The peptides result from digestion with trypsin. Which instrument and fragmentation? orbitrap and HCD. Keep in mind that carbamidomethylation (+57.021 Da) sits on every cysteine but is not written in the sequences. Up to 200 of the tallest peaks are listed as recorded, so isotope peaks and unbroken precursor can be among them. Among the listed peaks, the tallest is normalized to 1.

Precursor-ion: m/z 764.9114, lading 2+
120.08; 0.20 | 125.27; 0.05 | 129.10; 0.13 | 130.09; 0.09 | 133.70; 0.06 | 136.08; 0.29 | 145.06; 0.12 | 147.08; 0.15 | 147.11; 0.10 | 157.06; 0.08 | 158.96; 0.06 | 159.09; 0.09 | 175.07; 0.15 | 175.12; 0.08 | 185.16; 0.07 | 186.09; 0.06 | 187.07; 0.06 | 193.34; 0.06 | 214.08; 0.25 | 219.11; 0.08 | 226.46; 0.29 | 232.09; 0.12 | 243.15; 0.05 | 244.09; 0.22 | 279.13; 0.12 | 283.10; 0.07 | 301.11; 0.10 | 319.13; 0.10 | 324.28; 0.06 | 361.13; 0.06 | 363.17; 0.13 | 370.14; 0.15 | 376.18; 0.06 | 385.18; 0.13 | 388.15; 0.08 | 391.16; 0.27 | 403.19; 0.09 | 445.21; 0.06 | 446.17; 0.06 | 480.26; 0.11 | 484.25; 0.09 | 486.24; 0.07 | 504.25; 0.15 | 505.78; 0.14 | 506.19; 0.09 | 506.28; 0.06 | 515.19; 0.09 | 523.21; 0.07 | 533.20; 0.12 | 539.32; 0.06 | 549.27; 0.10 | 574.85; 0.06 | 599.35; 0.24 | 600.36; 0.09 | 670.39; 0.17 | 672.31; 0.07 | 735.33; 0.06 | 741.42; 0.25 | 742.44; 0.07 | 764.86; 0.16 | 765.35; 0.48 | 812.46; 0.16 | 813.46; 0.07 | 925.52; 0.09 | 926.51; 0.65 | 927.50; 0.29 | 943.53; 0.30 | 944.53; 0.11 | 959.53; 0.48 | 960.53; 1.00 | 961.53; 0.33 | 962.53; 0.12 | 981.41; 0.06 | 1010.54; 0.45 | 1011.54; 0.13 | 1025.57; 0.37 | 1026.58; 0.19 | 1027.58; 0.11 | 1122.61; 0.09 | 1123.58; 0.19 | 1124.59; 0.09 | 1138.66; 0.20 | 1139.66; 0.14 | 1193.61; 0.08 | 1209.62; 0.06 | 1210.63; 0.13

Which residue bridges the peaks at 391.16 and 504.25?
The match is leucine or isoleucine (L/I): gap 113.09, residue mass 113.08.

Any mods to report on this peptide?
Negative.

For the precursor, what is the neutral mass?
With 1.00728 as the proton mass, (m/z − 1.00728) × 2 = 1527.808 Da.

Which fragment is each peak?
m/z 120.08: immonium F
m/z 175.12: y1
m/z 187.07: b2
m/z 244.09: b3
m/z 363.17: a4
m/z 391.16: b4
m/z 504.25: b5
m/z 599.35: y5
m/z 670.39: y6
m/z 741.42: y7
m/z 812.46: y8
m/z 813.46: y8 13C
m/z 926.51: y9
m/z 1025.57: y10
m/z 1026.58: y10 13C
m/z 1027.58: y10 13C2
m/z 1138.66: y11
m/z 1139.66: y11 13C

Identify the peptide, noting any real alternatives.
DAGFLVNAAAPEVVR
Probability correct: 99%

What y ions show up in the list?
y1, y5, y6, y7, y8, y9, y10 and y11.

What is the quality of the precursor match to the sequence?
The theoretical m/z is 764.9095, which gives an error of +2.4 ppm.